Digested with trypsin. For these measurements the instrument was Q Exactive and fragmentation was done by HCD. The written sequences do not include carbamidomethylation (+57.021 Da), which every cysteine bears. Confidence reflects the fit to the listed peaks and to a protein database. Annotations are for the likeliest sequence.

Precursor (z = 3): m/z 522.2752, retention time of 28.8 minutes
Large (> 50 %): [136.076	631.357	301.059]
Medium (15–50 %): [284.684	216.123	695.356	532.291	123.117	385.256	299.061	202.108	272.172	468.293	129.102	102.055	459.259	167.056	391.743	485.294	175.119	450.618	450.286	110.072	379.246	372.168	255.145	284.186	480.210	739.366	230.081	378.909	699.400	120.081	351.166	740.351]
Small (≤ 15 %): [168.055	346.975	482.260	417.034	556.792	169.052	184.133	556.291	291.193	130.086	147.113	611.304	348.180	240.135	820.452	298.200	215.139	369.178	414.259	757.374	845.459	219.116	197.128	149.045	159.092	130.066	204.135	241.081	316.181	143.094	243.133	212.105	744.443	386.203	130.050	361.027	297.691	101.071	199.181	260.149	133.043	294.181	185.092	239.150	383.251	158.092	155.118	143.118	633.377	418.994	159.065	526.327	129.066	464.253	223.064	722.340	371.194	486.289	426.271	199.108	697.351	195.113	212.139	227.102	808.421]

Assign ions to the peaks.
175.119 → y1
272.172 → y2
385.256 → y3
532.291 → y4
695.356 → y5
348.180 → y5(2+)
386.203 → b3
757.374 → b6
158.092 → y1-NH3
255.145 → y2-NH3
468.293 → y4-CH4SO
631.357 → y5-CH4SO
316.181 → y5-CH4SO(2+)
744.443 → y6-CH4SO
239.150 → b2-H2O
240.135 → b2-NH3
120.081 → b2-H2O(2+)
369.178 → b3-NH3
185.092 → b3-NH3(2+)
482.260 → b4-NH3
611.304 → b5-NH3
739.366 → b6-H2O
740.351 → b6-NH3
101.071 → a1
102.055 → immonium E
136.076 → immonium Y

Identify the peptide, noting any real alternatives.
  QKELEEIYM(ox)LPR	confident, 99%

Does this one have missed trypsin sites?
1 altogether: after K2.

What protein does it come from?
Chromodomain-helicase-DNA-binding protein 1 (CHD1, O14646), residues 1061 to 1072 (not unique: other genes encoding it, 1).